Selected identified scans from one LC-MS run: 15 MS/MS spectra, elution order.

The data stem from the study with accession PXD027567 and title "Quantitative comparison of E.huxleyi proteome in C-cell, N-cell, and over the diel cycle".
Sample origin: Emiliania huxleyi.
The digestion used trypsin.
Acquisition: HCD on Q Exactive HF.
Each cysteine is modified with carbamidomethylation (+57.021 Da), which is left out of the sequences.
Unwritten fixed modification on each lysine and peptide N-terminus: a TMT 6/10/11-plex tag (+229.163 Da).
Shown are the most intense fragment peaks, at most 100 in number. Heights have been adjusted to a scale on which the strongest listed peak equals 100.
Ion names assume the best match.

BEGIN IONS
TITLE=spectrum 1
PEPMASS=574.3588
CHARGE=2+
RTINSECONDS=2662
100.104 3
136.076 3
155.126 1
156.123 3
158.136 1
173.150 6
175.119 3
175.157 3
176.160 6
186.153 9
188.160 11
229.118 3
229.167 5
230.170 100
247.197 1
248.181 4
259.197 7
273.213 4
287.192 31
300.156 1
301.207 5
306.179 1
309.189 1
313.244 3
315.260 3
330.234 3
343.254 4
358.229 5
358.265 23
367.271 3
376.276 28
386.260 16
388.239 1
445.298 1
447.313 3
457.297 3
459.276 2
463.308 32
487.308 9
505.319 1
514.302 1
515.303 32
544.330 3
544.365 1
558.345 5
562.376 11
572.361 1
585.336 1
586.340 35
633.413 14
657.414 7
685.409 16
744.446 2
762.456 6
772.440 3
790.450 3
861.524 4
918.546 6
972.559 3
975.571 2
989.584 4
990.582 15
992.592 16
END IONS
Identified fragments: 229.118 is int. VE | 230.170 is cleaved tag | 259.197 is a1 | 287.192 is b1 | 300.156 is int. VEA | 358.265 is a2 | 376.276 is y1 | 386.260 is b2 | 445.298 is y2-18 | 463.308 is y2 | 487.308 is a3 | 515.303 is b3 | 544.365 is y3-18 | 558.345 is a4 | 562.376 is y3 | 586.340 is b4 | 633.413 is y4 | 657.414 is a5 | 685.409 is b5 | 744.446 is y5-18 | 762.456 is y5 | 772.440 is b6 | 861.524 is y6
Peptide: GVEAVSK, 99%

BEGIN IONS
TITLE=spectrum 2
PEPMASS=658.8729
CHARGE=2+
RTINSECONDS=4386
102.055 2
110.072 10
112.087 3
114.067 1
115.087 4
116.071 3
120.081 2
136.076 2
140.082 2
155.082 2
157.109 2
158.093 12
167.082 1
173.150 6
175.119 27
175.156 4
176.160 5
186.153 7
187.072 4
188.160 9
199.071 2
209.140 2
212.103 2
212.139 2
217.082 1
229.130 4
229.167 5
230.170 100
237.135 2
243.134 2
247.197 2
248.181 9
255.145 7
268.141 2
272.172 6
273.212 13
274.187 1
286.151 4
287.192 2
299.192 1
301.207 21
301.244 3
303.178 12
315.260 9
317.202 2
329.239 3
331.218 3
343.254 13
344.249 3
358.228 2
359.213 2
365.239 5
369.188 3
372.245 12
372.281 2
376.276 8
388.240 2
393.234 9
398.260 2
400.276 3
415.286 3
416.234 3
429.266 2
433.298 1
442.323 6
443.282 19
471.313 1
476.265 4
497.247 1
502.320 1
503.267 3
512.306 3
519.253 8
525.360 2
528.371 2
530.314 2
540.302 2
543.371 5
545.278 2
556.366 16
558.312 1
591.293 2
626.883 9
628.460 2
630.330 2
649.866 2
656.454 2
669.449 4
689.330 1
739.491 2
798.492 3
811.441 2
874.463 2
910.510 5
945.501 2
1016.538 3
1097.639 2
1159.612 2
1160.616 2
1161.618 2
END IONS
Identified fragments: 102.055 is imm E | 112.087 is imm R-17 | 157.109 is y1-18 | 158.093 is y1-17 | 175.119 is y1 | 229.130 is y2-17 | 230.170 is cleaved tag | 273.212 is a1 | 286.151 is y3-17 | 301.207 is b1 | 303.178 is y3 | 344.249 is a2 | 372.245 is b2 | 415.286 is a3 | 443.282 is b3 | 519.253 is y5 | 528.371 is a4 | 556.366 is b4 | 649.866 is p-18^2+ | 669.449 is b5 | 798.492 is b6 | 874.463 is y8 | 945.501 is y9 | 1016.538 is y10
Peptide: AAAIIESEGAR, 99%

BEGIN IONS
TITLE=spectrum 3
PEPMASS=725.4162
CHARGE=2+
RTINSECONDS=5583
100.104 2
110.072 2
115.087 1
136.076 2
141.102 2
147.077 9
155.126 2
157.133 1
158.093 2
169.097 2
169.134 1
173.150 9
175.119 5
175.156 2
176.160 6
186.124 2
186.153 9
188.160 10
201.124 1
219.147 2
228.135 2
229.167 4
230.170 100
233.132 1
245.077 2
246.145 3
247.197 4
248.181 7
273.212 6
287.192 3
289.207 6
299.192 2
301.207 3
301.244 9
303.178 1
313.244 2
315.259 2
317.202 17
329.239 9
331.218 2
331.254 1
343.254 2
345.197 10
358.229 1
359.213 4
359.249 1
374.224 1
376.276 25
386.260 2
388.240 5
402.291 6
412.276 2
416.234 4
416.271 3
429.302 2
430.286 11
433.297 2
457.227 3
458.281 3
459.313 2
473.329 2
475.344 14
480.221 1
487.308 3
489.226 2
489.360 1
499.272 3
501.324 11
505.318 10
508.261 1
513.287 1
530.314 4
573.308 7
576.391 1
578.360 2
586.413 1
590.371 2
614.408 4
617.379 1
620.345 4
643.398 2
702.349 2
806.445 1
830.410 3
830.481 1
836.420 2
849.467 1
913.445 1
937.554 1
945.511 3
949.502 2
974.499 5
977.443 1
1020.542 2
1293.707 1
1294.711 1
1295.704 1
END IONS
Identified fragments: 230.170 is cleaved tag | 289.207 is a1 | 317.202 is b1 | 359.249 is y1-17 | 376.276 is y1 | 402.291 is a2 | 412.276 is b2-18 | 430.286 is b2 | 473.329 is a3 | 487.308 is y2-18 | 501.324 is b3 | 505.318 is y2 | 586.413 is a4 | 614.408 is b4 | 620.345 is y3 | 830.481 is b6 | 836.420 is y5 | 945.511 is b7 | 949.502 is y6 | 1020.542 is y7
Peptide: SIALTDDEK, 99%

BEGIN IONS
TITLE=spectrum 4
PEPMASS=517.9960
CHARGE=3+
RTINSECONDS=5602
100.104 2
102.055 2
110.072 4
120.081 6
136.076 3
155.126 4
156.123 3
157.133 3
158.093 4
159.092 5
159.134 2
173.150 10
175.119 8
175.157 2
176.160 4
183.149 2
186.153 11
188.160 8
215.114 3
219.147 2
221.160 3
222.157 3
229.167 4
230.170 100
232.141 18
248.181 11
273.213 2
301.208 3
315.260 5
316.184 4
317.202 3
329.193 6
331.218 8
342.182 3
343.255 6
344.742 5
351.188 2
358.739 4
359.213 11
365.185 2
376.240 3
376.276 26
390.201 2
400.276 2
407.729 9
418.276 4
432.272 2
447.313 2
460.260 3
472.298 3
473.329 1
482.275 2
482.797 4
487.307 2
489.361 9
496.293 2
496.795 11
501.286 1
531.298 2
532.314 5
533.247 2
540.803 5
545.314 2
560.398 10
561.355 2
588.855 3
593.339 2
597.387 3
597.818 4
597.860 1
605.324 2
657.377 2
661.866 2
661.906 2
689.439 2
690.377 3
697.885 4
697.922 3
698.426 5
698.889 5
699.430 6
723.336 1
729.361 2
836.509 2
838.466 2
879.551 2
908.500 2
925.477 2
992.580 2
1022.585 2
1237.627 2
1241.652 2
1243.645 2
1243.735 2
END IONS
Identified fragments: 102.055 is imm E | 120.081 is imm F | 230.170 is cleaved tag | 331.218 is a1 | 358.739 is b2^2+ | 359.213 is b1 | 376.276 is y1 | 432.272 is b3^2+ | 489.361 is y2 | 496.795 is b4^2+ | 532.314 is b5^2+ | 560.398 is y3 | 588.855 is b6^2+ | 597.387 is y6^2+ | 689.439 is y4 | 836.509 is y5 | 992.580 is b4
Peptide: EKFEALK, 99%

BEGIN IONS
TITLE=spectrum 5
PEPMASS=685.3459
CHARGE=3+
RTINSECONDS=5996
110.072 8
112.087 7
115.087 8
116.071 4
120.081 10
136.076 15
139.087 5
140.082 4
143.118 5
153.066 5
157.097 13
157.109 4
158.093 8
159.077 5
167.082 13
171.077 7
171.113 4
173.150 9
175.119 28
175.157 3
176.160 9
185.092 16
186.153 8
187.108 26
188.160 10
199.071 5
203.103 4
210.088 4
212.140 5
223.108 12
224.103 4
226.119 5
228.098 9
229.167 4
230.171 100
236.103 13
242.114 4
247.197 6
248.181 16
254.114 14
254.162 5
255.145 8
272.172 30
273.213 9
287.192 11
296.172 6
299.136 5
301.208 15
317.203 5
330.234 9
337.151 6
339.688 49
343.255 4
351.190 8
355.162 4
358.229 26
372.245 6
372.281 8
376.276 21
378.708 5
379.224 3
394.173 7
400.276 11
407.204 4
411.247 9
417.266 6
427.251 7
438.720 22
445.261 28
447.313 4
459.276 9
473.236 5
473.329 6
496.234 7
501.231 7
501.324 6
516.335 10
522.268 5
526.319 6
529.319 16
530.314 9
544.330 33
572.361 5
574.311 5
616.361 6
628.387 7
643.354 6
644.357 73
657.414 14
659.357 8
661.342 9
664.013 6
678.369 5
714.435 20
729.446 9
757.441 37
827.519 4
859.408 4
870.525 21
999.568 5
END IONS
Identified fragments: 112.087 is imm R-17 | 136.076 is imm Y | 157.109 is y1-18 | 158.093 is y1-17 | 175.119 is y1 | 230.171 is cleaved tag | 254.162 is y2-18 | 255.145 is y2-17 | 272.172 is y2 | 296.172 is y4^2+ | 330.234 is a1 | 339.688 is y5^2+ | 358.229 is b1 | 407.204 is int. SYR | 411.247 is y3-17 | 417.266 is a2 | 427.251 is b2-18 | 445.261 is b2 | 516.335 is a3 | 526.319 is b3-18 | 544.330 is b3 | 574.311 is y4-17 | 657.414 is b4 | 661.342 is y5-17 | 664.013 is p-64^3+ | 678.369 is y5 | 714.435 is b5 | 827.519 is b6 | 999.568 is b8
Peptide: QSVLGLGDDM(+15.99)DSYRPR, 99%

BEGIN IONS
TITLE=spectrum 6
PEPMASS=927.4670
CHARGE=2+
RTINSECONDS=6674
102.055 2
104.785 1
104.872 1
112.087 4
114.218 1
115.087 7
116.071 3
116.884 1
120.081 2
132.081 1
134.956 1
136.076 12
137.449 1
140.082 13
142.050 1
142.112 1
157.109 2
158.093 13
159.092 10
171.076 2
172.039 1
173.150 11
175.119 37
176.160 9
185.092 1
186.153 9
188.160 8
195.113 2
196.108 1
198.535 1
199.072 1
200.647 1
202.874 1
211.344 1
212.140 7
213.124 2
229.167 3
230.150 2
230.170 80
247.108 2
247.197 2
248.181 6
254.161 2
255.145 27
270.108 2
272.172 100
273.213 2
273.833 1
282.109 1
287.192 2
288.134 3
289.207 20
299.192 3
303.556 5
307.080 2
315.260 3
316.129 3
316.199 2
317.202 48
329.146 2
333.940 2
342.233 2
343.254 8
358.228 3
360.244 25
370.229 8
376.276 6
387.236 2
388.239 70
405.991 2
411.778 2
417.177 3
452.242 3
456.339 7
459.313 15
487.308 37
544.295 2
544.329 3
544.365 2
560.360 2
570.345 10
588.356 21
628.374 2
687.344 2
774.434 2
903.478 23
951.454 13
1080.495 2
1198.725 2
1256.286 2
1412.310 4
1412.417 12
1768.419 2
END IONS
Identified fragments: 102.055 is imm E | 112.087 is imm R-17 | 136.076 is imm Y | 157.109 is y1-18 | 158.093 is y1-17 | 159.092 is imm W | 175.119 is y1 | 230.170 is cleaved tag | 254.161 is y2-18 | 255.145 is y2-17 | 272.172 is y2 | 288.134 is int. TW | 289.207 is a1 | 316.129 is int. WE | 317.202 is b1 | 329.146 is int. AAGE | 360.244 is a2 | 370.229 is b2-18 | 388.239 is b2 | 417.177 is int. TWE | 459.313 is a3 | 487.308 is b3 | 560.360 is a4 | 570.345 is b4-18 | 588.356 is b4 | 687.344 is y7 | 774.434 is b5 | 903.478 is b6 | 951.454 is y9 | 1080.495 is y10
Peptide: SAVTWEYTSAAGEPR, 99%

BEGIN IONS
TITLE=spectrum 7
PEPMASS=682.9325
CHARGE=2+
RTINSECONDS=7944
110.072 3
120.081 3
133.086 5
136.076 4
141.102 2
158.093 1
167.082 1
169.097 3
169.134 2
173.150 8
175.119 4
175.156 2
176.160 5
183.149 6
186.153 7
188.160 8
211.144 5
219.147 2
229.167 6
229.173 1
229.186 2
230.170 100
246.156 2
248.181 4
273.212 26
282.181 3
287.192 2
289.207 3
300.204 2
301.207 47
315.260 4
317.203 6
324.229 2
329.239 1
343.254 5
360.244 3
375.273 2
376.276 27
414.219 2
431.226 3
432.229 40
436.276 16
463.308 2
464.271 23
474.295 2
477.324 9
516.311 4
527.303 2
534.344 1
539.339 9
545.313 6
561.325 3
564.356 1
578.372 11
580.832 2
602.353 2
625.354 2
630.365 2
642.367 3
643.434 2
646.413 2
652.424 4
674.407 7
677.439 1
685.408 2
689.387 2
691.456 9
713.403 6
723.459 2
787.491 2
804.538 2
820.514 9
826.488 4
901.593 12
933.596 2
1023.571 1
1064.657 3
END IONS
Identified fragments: 136.076 is imm Y | 230.170 is cleaved tag | 273.212 is a1 | 301.207 is b1 | 324.229 is int. PLL | 376.276 is y1 | 436.276 is a2 | 464.271 is b2 | 477.324 is y2 | 561.325 is b3 | 578.372 is y3 | 646.413 is a4 | 674.407 is b4 | 691.456 is y4 | 787.491 is b5 | 804.538 is y5 | 901.593 is y6 | 1064.657 is y7
Peptide: AYPLLTTK, 99%

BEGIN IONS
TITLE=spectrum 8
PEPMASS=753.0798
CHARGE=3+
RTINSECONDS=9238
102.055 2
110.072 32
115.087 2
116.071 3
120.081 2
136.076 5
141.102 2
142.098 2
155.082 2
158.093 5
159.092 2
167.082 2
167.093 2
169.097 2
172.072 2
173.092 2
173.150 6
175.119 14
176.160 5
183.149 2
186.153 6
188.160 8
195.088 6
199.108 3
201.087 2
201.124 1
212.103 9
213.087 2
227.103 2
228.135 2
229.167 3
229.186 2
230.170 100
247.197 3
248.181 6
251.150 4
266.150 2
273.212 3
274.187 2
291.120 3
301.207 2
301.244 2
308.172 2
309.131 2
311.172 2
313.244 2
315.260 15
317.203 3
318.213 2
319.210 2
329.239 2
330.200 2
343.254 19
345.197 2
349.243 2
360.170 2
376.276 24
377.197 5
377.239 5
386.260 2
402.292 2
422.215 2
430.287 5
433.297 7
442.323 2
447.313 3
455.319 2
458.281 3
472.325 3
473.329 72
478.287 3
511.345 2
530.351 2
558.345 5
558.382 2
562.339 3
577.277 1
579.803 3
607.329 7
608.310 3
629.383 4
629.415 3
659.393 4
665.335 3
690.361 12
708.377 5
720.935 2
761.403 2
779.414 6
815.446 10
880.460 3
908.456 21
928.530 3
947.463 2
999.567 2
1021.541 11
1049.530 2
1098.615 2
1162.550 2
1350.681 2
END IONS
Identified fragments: 102.055 is imm E | 110.072 is imm H | 120.081 is imm F | 230.170 is cleaved tag | 308.172 is int. LHG | 309.131 is int. HGN | 349.243 is a1 | 376.276 is y1 | 377.239 is b1 | 422.215 is int. LHGN | 455.319 is y2-18 | 473.329 is y2 | 478.287 is b2 | 579.803 is b8^2+ | 607.329 is b3 | 608.310 is b9^2+ | 665.335 is b10^2+ | 690.361 is b4-18 | 708.377 is b4 | 761.403 is b5-18 | 779.414 is b5 | 880.460 is a6 | 908.456 is b6 | 1021.541 is b7
Peptide: FTETAELHGNLNLDPK, 99%

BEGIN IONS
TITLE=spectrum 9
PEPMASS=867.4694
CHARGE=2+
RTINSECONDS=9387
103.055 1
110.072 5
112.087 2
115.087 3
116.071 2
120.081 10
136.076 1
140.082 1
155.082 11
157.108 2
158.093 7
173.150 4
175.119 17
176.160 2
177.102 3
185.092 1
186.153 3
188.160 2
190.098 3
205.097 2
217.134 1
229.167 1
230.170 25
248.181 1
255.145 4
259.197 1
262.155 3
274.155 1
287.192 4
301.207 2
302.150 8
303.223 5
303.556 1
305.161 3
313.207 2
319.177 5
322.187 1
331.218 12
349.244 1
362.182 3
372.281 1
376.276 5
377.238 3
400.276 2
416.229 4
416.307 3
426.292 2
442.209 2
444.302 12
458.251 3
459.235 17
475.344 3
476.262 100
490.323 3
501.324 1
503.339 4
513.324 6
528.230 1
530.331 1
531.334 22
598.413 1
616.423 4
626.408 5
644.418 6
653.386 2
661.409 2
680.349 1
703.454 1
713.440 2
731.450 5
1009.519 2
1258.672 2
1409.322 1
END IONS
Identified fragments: 112.087 is imm R-17 | 120.081 is imm F | 155.082 is int. PG | 157.108 is y1-18 | 158.093 is y1-17 | 175.119 is y1 | 177.102 is int. GF-28 | 185.092 is int. SP | 205.097 is int. GF | 230.170 is cleaved tag | 302.150 is int. PGF | 303.223 is a1 | 305.161 is y2-17 | 322.187 is y2 | 331.218 is b1 | 362.182 is y3-17 | 416.307 is a2 | 426.292 is b2-18 | 444.302 is b2 | 458.251 is y4-18 | 459.235 is y4-17 | 476.262 is y4 | 503.339 is a3 | 513.324 is b3-18 | 528.230 is int. PSVED | 531.334 is b3 | 616.423 is a4 | 626.408 is b4-18 | 644.418 is b4 | 703.454 is a5 | 713.440 is b5-18 | 731.450 is b5 | 1258.672 is b10
Peptide: TLSISPSVEDPGFR, 99%

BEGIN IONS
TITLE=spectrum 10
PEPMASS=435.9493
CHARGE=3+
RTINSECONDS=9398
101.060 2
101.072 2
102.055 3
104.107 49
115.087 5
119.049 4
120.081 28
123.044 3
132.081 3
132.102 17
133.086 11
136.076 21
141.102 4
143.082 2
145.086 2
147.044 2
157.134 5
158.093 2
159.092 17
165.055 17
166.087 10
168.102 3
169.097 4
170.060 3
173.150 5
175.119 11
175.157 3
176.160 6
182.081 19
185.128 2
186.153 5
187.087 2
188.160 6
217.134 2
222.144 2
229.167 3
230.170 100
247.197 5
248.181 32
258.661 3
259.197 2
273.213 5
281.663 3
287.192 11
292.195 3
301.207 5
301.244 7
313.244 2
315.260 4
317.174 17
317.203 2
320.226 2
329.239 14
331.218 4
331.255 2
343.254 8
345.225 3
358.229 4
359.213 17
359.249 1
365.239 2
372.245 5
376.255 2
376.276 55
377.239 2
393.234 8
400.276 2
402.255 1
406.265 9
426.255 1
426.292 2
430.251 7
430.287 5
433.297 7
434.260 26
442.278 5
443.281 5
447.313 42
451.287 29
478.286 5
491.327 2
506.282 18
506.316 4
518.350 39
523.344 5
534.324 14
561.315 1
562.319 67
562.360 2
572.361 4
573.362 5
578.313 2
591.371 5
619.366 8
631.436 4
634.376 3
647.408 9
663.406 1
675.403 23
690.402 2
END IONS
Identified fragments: 101.072 is imm Q | 120.081 is imm F | 230.170 is cleaved tag | 259.197 is a1 | 287.192 is b1 | 359.249 is y1-17 | 376.276 is y1 | 406.265 is a2 | 430.287 is y2-17 | 434.260 is b2 | 447.313 is y2 | 518.350 is y3 | 534.324 is a3 | 562.319 is b3 | 631.436 is y4 | 647.408 is a4 | 675.403 is b4
Peptide: GFQLLAAK, 99%

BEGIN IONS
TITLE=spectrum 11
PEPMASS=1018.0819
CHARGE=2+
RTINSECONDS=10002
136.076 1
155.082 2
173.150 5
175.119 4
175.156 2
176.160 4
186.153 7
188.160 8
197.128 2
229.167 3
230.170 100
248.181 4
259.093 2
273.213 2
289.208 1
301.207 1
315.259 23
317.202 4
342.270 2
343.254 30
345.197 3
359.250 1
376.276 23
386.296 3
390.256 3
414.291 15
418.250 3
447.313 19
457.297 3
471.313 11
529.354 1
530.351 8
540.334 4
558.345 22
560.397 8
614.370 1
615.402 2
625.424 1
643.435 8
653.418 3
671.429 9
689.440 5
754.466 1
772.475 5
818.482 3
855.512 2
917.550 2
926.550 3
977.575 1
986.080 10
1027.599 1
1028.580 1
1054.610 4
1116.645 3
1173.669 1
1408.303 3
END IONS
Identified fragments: 230.170 is cleaved tag | 259.093 is int. EE | 315.259 is a1 | 343.254 is b1 | 359.250 is y1-17 | 376.276 is y1 | 386.296 is a2 | 414.291 is b2 | 447.313 is y2 | 471.313 is b3 | 530.351 is a4 | 540.334 is b4-18 | 558.345 is b4 | 560.397 is y3 | 643.435 is a5 | 653.418 is b5-18 | 671.429 is b5 | 689.440 is y4 | 754.466 is b6-18 | 772.475 is b6 | 818.482 is y5 | 855.512 is b7-64 | 917.550 is y6 | 926.550 is b8-64 | 986.080 is p-64^2+ | 1027.599 is y7-18 | 1028.580 is y7-17 | 1054.610 is b9-64 | 1116.645 is y8
Peptide: IAGSITM(+15.99)AQVEEIAK, 99%

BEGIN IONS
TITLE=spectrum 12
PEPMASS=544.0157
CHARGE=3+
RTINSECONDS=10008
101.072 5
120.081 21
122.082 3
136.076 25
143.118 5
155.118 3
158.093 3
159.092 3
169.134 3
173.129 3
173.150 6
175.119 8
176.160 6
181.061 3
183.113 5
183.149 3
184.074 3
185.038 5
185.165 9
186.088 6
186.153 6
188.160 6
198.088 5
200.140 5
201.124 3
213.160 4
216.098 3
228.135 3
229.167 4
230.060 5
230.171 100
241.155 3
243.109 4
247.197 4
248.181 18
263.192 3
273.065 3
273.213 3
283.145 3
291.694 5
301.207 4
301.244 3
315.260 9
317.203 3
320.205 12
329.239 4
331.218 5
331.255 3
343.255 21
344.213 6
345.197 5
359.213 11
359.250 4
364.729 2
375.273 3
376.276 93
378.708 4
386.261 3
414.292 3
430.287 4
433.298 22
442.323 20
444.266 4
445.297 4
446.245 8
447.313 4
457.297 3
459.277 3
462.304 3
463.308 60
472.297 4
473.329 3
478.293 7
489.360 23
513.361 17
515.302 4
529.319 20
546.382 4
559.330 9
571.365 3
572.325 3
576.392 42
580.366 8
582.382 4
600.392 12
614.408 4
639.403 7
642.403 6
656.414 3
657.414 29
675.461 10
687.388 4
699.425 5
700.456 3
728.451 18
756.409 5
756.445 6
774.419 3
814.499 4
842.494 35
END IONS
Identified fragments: 158.093 is int. AN-28 | 173.129 is int. LS-28 | 183.113 is int. LS-18 | 185.165 is int. IV-28 | 186.088 is int. AN | 198.088 is int. ASG-18 | 200.140 is int. NI-28 | 201.124 is int. LS | 213.160 is int. IV | 216.098 is int. ASG | 228.135 is int. NI | 230.171 is cleaved tag | 243.109 is int. GAN | 315.260 is a1 | 343.255 is b1 | 359.250 is y1-17 | 376.276 is y1 | 386.261 is y5-17^2+ | 442.323 is b2 | 445.297 is y2-18 | 463.308 is y2 | 513.361 is b3 | 576.392 is y3 | 582.382 is b4-18 | 600.392 is b4 | 639.403 is b5-18 | 657.414 is b5 | 675.461 is y4 | 700.456 is a6 | 728.451 is b6 | 814.499 is a7 | 842.494 is b7
Peptide: IVASGANIVLSK, 99%

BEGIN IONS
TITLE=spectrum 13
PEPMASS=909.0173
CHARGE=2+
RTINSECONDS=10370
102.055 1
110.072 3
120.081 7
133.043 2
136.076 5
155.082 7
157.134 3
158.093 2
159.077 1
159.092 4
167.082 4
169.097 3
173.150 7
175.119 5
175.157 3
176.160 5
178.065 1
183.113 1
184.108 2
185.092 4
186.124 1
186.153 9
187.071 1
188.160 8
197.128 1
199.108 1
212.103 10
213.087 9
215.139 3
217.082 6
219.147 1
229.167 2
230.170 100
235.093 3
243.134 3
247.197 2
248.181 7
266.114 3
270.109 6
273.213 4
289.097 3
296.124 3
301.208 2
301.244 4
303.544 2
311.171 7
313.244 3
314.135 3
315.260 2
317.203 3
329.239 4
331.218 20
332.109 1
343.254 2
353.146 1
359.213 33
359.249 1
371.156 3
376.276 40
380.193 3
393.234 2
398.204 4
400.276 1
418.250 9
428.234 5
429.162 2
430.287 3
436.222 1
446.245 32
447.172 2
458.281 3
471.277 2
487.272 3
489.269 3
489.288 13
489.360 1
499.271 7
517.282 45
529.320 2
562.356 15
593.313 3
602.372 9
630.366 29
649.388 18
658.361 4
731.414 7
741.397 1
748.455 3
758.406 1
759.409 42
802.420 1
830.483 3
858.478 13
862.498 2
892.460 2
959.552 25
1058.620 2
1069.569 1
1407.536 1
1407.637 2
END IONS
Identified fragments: 102.055 is imm E | 159.077 is int. SA | 159.092 is imm W | 184.108 is int. PN-28 | 197.128 is int. VP | 212.103 is int. PN | 215.139 is int. IE-28 | 230.170 is cleaved tag | 243.134 is int. IE | 311.171 is int. VPN | 331.218 is a1 | 359.213 is b1 | 359.249 is y1-17 | 376.276 is y1 | 398.204 is int. PNVS | 418.250 is a2 | 428.234 is b2-18 | 446.245 is b2 | 471.277 is y6-18^2+ | 489.288 is a3 | 499.271 is b3-18 | 517.282 is b3 | 562.356 is y2 | 602.372 is a4 | 630.366 is b4 | 649.388 is y3 | 731.414 is a5 | 741.397 is b5-18 | 748.455 is y4 | 759.409 is b5 | 830.483 is a6 | 858.478 is b6 | 862.498 is y5 | 959.552 is y6 | 1058.620 is y7 | 1069.569 is b8
Peptide: ESAIEVPNVSWK, 99%

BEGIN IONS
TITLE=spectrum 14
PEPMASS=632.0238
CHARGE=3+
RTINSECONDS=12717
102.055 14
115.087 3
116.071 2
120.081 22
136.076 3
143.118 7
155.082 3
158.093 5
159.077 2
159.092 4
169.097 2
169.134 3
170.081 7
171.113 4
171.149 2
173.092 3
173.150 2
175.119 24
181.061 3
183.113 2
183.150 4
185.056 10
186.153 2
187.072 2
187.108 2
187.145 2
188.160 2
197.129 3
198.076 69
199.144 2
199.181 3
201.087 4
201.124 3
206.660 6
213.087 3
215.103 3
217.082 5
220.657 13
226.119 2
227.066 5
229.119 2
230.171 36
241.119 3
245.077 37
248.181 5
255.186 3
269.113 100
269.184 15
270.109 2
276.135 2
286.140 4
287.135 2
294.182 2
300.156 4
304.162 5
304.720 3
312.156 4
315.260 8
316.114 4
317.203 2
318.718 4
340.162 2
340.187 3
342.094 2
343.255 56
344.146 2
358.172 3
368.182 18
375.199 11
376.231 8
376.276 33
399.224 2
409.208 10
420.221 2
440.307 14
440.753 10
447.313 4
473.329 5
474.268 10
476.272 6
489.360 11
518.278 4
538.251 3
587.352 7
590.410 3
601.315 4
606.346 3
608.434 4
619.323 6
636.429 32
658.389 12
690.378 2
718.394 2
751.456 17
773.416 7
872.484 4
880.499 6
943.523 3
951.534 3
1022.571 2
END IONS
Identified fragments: 102.055 is imm E | 158.093 is y1-17 | 175.119 is y1 | 230.171 is cleaved tag | 286.140 is int. AVD | 287.135 is y2-17 | 294.182 is y5^2+ | 300.156 is int. DAL | 304.162 is y2 | 312.156 is int. PVD | 315.260 is a1 | 316.114 is int. DEA | 343.255 is b1 | 344.146 is int. VDE | 358.172 is y3-17 | 375.199 is y3 | 399.224 is int. VDAL | 409.208 is int. PPVD | 440.307 is b2 | 474.268 is y4 | 538.251 is int. PPVDE | 587.352 is y5 | 608.434 is a4 | 636.429 is b4 | 658.389 is y6 | 751.456 is b5 | 773.416 is y7 | 872.484 is y8 | 880.499 is b6 | 943.523 is y9 | 951.534 is b7 | 1022.571 is b8
Peptide: LPPVDEAAVDALVAER, 99%

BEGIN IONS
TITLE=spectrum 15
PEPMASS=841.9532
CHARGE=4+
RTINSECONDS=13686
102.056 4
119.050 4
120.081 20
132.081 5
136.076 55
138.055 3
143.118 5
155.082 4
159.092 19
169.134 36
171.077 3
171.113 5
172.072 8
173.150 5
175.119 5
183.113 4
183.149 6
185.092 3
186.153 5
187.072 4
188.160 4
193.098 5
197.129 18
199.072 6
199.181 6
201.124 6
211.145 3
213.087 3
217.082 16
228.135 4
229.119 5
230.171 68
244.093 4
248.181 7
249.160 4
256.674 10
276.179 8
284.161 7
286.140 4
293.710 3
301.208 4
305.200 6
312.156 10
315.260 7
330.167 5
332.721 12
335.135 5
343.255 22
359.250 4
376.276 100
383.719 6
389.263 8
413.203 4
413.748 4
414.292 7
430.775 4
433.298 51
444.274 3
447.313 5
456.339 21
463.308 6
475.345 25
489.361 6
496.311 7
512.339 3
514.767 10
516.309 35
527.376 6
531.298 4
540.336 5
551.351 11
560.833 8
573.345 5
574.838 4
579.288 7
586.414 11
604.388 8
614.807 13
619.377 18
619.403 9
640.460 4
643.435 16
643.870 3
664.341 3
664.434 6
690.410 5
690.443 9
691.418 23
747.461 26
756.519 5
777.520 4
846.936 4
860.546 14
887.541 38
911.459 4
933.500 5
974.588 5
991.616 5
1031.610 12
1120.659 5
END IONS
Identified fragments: 102.056 is imm E | 159.092 is imm W | 230.171 is cleaved tag | 244.093 is int. GDA | 276.179 is b3^2+ | 286.140 is int. LGD | 315.260 is a1 | 332.721 is b4^2+ | 343.255 is b1 | 359.250 is y1-17 | 376.276 is y1 | 389.263 is b5^2+ | 414.292 is b2 | 433.298 is y2 | 496.311 is b7^2+ | 551.351 is b3 | 560.833 is b8^2+ | 619.377 is y3 | 643.870 is b10-18^2+ | 664.434 is b4 | 690.410 is y4 | 777.520 is b5 | 846.936 is b14^2+ | 911.459 is b15^2+ | 933.500 is y7 | 991.616 is b7 | 1120.659 is b8
Peptide: LAHLIVDEPSSEDGEEAALLLGDAAWGK, 99%